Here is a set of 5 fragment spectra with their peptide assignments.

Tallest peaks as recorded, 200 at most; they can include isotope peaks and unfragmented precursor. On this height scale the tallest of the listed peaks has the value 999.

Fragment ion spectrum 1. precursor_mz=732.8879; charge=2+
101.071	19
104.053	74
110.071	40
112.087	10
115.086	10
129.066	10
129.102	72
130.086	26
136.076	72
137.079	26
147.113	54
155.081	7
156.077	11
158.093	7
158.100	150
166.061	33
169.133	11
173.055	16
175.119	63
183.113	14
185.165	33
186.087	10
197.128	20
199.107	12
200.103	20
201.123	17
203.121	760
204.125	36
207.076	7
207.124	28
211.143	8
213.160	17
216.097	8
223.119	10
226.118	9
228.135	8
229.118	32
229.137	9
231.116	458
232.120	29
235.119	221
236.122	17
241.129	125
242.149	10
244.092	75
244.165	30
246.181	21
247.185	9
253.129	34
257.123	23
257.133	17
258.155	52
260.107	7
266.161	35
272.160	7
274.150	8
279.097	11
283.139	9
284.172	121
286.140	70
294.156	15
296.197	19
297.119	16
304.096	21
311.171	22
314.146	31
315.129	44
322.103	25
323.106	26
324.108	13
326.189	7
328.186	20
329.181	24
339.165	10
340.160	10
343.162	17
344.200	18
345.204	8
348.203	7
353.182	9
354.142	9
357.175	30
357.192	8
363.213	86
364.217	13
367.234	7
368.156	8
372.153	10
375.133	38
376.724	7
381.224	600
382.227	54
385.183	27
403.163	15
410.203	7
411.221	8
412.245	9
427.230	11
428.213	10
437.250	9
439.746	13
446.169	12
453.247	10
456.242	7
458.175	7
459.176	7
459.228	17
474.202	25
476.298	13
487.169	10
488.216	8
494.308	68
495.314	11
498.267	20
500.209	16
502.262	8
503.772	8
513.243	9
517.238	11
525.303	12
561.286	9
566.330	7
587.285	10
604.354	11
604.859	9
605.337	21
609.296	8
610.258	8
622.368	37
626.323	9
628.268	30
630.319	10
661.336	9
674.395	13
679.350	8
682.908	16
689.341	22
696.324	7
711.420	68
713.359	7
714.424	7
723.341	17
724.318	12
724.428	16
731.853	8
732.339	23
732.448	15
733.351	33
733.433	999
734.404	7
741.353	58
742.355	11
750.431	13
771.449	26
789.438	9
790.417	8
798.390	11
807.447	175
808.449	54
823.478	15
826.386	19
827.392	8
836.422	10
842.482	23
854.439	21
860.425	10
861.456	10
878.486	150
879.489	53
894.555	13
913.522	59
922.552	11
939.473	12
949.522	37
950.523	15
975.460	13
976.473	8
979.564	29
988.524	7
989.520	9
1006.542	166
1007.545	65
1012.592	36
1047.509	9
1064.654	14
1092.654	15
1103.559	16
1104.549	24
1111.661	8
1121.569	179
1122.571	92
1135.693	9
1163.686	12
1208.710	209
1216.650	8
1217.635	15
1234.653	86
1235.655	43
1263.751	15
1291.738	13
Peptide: MVIDGAAGQQLPHK (0.99)
PTMs: none; Backbone bonds with an ion: 12 of 13; Measured neutral mass: 1463.761 Da
Fragment ions: Imm-Q = 101.071 | Imm-M = 104.053 | Imm-H = 110.071 | internal GA = 129.066 | y1-H2O = 129.102 | y1-NH3 = 130.086 | y1 = 147.113 | internal GQ-CO = 158.093 | internal DG = 173.055 | internal VI-CO = 185.165 | internal GQ = 186.087 | internal GAA = 200.103 | internal ID-CO = 201.123 | a2 = 203.121 | a2 isotope = 204.125 | internal PH-CO = 207.124 | internal LP = 211.143 | internal VI = 213.160 | internal ID = 229.118 | b2 = 231.116 | b2 isotope = 232.120 | internal PH = 235.119 | internal PH isotope = 236.122 | internal QL = 242.149 | internal DGA = 244.092 | internal QQ = 257.123 | y2-H2O = 266.161 | y2 = 284.172 | internal IDG = 286.140 | internal GQQ = 314.146 | internal DGAA = 315.129 | b3-H2O = 326.189 | internal VID = 328.186 | b3 = 344.200 | b3 isotope = 345.204 | internal LPH = 348.203 | internal IDGA = 357.175 | y3-H2O = 363.213 | y3-H2O isotope = 364.217 | y3 = 381.224 | y3 isotope = 382.227 | internal AGQQ = 385.183 | internal GQQL = 427.230 | y8++ = 439.746 | b4 = 459.228 | y4-H2O = 476.298 | y4 = 494.308 | y4 isotope = 495.314 | y10++ = 503.772 | y11++ = 561.286 | b6 = 587.285 | y5-NH3 = 605.337 | y5 = 622.368 | y6 = 750.431 | y7-NH3 = 790.417 | y7 = 807.447 | y7 isotope = 808.449 | y8-NH3 = 861.456 | y8 = 878.486 | y8 isotope = 879.489 | y9 = 949.522 | y9 isotope = 950.523 | y10-NH3 = 989.520 | y10 = 1006.542 | y10 isotope = 1007.545 | y11-H2O = 1103.559 | y11-NH3 = 1104.549 | y11 = 1121.569 | y11 isotope = 1122.571 | y12-H2O = 1216.650 | y12-NH3 = 1217.635 | y12 = 1234.653 | y12 isotope = 1235.655

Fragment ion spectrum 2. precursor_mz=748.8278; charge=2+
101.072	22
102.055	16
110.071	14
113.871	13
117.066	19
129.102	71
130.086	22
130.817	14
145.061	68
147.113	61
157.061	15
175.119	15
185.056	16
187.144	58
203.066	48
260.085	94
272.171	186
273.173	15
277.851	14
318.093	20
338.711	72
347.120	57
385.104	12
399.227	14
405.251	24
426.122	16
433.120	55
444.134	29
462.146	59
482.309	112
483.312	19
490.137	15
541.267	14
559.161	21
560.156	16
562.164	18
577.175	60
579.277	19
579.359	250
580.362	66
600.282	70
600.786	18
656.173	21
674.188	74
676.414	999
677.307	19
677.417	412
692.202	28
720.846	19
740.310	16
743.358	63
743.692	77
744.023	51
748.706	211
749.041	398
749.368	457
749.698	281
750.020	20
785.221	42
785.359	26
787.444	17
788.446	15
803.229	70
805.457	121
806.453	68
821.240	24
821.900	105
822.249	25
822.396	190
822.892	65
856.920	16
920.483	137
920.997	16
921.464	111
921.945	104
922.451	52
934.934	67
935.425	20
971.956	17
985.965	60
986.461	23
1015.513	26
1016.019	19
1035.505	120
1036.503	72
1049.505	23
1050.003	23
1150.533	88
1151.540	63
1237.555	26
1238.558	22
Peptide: SGDSDDDEPPPLPR (0.99)
PTMs: none; Backbone bonds with an ion: 11 of 13; Measured neutral mass: 1495.641 Da
Fragment ions: Imm-E = 102.055 | a2 = 117.066 | b2 = 145.061 | y1 = 175.119 | internal DS-H2O = 185.056 | internal DS = 203.066 | b3 = 260.085 | y2 = 272.171 | y2 isotope = 273.173 | internal DSD = 318.093 | b4 = 347.120 | internal PPPL = 405.251 | internal DSDD = 433.120 | b5-H2O = 444.134 | b5 = 462.146 | y4 = 482.309 | y4 isotope = 483.312 | b6-H2O = 559.161 | b6 = 577.175 | y5 = 579.359 | y5 isotope = 580.362 | b7-H2O = 674.188 | y6 = 676.414 | y6 isotope = 677.417 | b7 = 692.202 | prec-NH3++ = 740.310 | y7-H2O = 787.444 | y7-H2O isotope = 788.446 | b8-H2O = 803.229 | y7 = 805.457 | y7 isotope = 806.453 | b8 = 821.240 | b8 isotope = 822.249 | y8 = 920.483 | y9 = 1035.505 | y9 isotope = 1036.503 | y10 = 1150.533 | y10 isotope = 1151.540 | y11 = 1237.555 | y11 isotope = 1238.558

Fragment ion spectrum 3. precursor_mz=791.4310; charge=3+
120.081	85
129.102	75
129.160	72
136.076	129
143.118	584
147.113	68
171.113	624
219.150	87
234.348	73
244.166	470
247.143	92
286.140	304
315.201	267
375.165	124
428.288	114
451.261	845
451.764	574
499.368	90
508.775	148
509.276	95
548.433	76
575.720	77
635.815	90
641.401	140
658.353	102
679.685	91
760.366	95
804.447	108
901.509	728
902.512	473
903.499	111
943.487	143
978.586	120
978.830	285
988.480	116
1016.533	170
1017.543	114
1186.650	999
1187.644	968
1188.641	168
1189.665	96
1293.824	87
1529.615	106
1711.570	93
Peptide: EREIM(+15.99)LAAKKGLDPYNVLAPK (0.90)
PTMs: oxidation on M5; Backbone bonds with an ion: 9 of 20; Measured neutral mass: 2371.271 Da
Fragment ions: y1-H2O = 129.102 | Imm-Y = 136.076 | internal GL-CO = 143.118 | y1 = 147.113 | internal GL = 171.113 | y2 = 244.166 | internal GLD = 286.140 | y3 = 315.201 | internal PYN = 375.165 | y4 = 428.288 | y8++ = 451.261 | y8++ isotope = 451.764 | y9++ = 508.775 | y9++ isotope = 509.276 | y6 = 641.401 | internal PYNVLA = 658.353 | y7 = 804.447 | y8 = 901.509 | y8 isotope = 902.512 | y9 = 1016.533 | y9 isotope = 1017.543 | b10 = 1186.650 | b10 isotope = 1187.644 | b10 2nd isotope = 1188.641

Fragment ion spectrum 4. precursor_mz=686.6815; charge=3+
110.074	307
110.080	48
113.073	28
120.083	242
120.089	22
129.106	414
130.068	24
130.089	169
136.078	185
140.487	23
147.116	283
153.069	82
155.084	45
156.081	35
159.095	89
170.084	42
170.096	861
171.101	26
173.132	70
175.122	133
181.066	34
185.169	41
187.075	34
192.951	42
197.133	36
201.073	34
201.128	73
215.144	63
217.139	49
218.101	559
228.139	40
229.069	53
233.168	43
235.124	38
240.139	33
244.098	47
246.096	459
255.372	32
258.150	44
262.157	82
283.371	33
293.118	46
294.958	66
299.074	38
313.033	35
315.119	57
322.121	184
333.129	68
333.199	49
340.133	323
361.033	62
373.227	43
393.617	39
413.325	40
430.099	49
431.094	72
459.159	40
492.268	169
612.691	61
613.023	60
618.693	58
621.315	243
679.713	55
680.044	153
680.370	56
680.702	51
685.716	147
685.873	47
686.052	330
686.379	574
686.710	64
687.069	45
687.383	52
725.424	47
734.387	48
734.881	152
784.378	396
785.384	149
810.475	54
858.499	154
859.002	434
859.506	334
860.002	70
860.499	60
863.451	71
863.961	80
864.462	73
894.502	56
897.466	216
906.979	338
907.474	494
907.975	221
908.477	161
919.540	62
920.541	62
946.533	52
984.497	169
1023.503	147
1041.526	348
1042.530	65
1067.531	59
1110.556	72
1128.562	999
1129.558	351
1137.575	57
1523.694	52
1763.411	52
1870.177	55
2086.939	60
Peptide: EGRLTKNMSGSLYEMVSR (0.90)
PTMs: none; Backbone bonds with an ion: 10 of 17; Measured neutral mass: 2057.023 Da
Fragment ions: Imm-Y = 136.078 | y1 = 175.122 | b2 = 187.075 | y2 = 262.157 | y4 = 492.268 | y5 = 621.315 | y6 = 784.378 | y6 isotope = 785.384 | y7 = 897.466 | y8 = 984.497 | y9-H2O = 1023.503 | y9 = 1041.526 | y9 isotope = 1042.530 | y10 = 1128.562 | y10 isotope = 1129.558

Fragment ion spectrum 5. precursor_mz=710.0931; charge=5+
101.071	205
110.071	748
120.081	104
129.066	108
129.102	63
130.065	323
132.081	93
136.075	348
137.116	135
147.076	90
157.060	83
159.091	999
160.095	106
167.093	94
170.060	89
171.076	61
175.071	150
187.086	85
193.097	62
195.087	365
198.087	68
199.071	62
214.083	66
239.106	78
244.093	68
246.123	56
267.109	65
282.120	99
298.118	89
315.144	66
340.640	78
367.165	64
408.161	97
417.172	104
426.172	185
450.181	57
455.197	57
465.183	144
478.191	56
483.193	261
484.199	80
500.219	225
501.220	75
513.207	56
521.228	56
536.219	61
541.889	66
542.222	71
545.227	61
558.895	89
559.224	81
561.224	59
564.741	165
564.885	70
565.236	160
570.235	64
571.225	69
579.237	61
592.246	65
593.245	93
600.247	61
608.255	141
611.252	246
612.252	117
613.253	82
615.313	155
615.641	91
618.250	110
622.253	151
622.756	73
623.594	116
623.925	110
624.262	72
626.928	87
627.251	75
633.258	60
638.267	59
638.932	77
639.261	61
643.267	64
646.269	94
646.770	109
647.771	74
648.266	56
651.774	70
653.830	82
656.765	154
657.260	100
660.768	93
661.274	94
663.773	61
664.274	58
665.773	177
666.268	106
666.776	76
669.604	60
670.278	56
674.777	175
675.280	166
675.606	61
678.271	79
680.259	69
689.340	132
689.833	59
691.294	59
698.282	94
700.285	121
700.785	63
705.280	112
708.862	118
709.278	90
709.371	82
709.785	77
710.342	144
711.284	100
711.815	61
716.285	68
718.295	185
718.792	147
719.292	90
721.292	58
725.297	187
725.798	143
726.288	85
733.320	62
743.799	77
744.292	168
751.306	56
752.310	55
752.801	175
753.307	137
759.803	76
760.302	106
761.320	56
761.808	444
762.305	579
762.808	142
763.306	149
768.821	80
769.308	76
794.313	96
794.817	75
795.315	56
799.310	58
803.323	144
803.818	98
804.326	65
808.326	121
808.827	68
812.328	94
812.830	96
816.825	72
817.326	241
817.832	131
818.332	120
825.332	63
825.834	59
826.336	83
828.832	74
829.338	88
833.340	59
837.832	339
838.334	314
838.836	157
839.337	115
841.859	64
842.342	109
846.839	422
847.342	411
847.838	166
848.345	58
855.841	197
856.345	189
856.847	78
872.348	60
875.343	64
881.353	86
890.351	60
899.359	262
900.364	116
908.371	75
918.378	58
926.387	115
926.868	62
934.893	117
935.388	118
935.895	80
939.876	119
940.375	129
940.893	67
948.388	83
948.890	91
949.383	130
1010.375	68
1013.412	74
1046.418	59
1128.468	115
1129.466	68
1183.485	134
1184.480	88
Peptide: HGSGSGQSSGFGHHESSSWQSSGYTQHGSGSGHSSS (0.99)
PTMs: none; Backbone bonds with an ion: 25 of 35; Measured neutral mass: 3545.429 Da
Fragment ions: Imm-Q = 101.071 | Imm-H = 110.071 | Imm-F = 120.081 | Imm-Y = 136.075 | Imm-W = 159.091 | Imm-W isotope = 160.095 | a2 = 167.093 | y2-H2O = 175.071 | b2 = 195.087 | internal HE = 267.109 | b3 = 282.120 | internal WQ = 315.144 | b8-H2O++ = 340.640 | b5-H2O = 408.161 | y4 = 417.172 | b5 = 426.172 | y10++ = 450.181 | a6 = 455.197 | b6-H2O = 465.183 | b6 = 483.193 | b6 isotope = 484.199 | b17+++ = 541.889 | b17+++ isotope = 542.222 | y6 = 561.224 | y12++ = 564.741 | b13++ = 592.246 | b7-H2O = 593.245 | b7 = 611.252 | b7 isotope = 612.252 | b7 2nd isotope = 613.253 | y7 = 618.250 | y13++ = 646.269 | y13++ isotope = 646.770 | b14-H2O++ = 651.774 | b14++ = 660.768 | b14++ isotope = 661.274 | y14-H2O++ = 665.773 | y14-H2O++ isotope = 666.268 | y14++ = 674.777 | y14++ isotope = 675.280 | b8 = 698.282 | y8 = 705.280 | b15-H2O++ = 716.285 | y15++ = 718.295 | y15++ isotope = 718.792 | y15++ 2nd isotope = 719.292 | b15++ = 725.297 | b15++ isotope = 725.798 | y9-H2O = 744.292 | y16-H2O++ = 752.801 | y16-H2O++ isotope = 753.307 | b16-H2O++ = 759.803 | b16-NH3++ = 760.302 | y16++ = 761.808 | y9 = 762.305 | y9 isotope = 763.306 | b16++ = 768.821 | b17-H2O++ = 803.323 | b17-H2O++ isotope = 803.818 | b17-H2O++ 2nd isotope = 804.326 | b17++ = 812.328 | b17++ isotope = 812.830 | y17-H2O++ = 816.825 | y17-NH3++ = 817.326 | y17-NH3++ isotope = 817.832 | y17-NH3++ 2nd isotope = 818.332 | b10 = 842.342 | b18-H2O++ = 846.839 | b18-H2O++ isotope = 847.342 | b18-H2O++ 2nd isotope = 847.838 | b18-H2O++ 3rd isotope = 848.345 | b18++ = 855.841 | b18++ isotope = 856.345 | b18++ 2nd isotope = 856.847 | y10-H2O = 881.353 | y10 = 899.359 | y10 isotope = 900.364 | b19-H2O++ = 939.876 | b19-H2O++ isotope = 940.375 | b12 = 1046.418 | y12 = 1128.468 | y12 isotope = 1129.466 | b13 = 1183.485 | b13 isotope = 1184.480

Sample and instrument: Sample from Homo sapiens. Ions fragmented via HCD.